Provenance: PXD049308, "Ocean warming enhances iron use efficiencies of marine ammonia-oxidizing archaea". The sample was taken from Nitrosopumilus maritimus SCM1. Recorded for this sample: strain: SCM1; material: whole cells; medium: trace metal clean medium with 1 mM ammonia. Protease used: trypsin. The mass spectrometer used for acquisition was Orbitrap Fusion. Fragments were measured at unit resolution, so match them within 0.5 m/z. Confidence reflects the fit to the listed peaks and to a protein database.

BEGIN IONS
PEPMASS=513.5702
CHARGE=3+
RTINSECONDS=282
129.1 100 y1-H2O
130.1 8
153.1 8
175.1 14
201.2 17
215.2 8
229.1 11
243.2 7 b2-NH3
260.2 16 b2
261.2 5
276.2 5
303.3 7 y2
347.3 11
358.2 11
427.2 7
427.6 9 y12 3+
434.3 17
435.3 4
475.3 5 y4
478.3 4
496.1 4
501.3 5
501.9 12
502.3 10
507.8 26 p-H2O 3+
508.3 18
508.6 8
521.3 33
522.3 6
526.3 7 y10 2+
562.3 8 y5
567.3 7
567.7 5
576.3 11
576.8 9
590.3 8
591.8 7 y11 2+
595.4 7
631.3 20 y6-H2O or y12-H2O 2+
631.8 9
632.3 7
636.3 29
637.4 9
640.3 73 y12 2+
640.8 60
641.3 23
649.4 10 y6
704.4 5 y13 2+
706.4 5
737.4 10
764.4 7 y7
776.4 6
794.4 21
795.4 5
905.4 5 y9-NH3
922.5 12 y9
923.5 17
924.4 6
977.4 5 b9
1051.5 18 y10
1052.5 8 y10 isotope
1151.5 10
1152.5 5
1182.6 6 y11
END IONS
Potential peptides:
#1 MKPMEGTDSSGDRK (secure, 99%)
Mods: none | Molecular formula: C60H103N19O24S2 | Calculated mass: 1537.6865 Da | Intensity explained: 42% | From protein: Fructose-1,6-bisphosphate aldolase/phosphatase (fbp, A9A3J9) | Protein positions: 361-374